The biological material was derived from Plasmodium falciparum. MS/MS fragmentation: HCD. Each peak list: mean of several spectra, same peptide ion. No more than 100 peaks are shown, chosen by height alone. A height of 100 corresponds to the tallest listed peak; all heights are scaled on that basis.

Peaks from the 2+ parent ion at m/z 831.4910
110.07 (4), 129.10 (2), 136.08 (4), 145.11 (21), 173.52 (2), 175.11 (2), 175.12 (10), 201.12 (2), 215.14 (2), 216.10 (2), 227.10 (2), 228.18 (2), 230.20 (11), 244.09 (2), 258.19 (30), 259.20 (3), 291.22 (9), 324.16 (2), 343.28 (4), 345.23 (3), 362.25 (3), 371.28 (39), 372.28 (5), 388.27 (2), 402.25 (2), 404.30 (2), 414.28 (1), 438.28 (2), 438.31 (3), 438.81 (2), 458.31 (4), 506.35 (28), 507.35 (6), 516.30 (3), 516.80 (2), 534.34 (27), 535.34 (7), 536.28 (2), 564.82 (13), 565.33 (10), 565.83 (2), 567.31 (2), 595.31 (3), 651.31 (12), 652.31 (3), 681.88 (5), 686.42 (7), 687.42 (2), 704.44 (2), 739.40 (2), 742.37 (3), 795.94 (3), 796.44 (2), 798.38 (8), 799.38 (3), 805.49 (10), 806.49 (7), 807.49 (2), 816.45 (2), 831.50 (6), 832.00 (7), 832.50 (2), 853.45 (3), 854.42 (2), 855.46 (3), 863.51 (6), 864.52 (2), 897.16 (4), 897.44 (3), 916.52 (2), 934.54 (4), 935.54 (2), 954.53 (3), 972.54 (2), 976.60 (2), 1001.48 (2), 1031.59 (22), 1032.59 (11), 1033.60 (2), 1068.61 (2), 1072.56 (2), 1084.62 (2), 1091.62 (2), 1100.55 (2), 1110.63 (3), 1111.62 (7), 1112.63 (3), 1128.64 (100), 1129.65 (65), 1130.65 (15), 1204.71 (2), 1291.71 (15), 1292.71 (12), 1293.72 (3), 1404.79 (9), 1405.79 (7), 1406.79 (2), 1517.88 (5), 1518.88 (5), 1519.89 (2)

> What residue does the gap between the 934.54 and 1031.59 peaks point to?
The residue mass of proline (P) is 97.05, which matches the gap of 97.05.

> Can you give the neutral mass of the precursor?
First m/z − 1.00728, then × 2: 1660.967 Da.

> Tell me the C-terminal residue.
Arginine (R).

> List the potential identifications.
(+144.10)-LLYPPETGLFLVR, 0.99

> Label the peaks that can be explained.
y1 = 175.12 | y6 = 704.44 | y7 = 805.49 | y8 = 934.54 | y9 = 1031.59 | y9++ = 516.30 | y10++ = 564.82 | y11 = 1291.71 | y12 = 1404.79 | b1 = 258.19 | b2 = 371.28 | b3 = 534.34 | b9 = 1128.64 | y8-H2O = 916.52 | y10-NH3 = 1111.62 | b9-H2O = 1110.63 | a1 = 230.20 | a2 = 343.28 | a3 = 506.35 | parent++ = 831.50 | internal-PE = 227.10 | internal-PPE = 324.16 | internal-PPETGL = 595.31 | immonium Y = 136.08 | whole tag = 145.11 | b1 isotope = 259.20 | b2 isotope = 372.28 | a3 isotope = 507.35 | y9++ isotope = 516.80 | b3 isotope = 535.34 | y10++ isotope = 565.33 | y10++ 2nd isotope = 565.83 | y7 isotope = 806.49 | y7 2nd isotope = 807.49 | parent++ isotope = 832.00 | parent++ 2nd isotope = 832.50 | y8 isotope = 935.54 | y9 isotope = 1032.59 | y9 2nd isotope = 1033.60 | y10-NH3 isotope = 1112.63 | b9 isotope = 1129.65 | b9 2nd isotope = 1130.65 | y11 isotope = 1292.71 | y11 2nd isotope = 1293.72 | y12 isotope = 1405.79 | y12 2nd isotope = 1406.79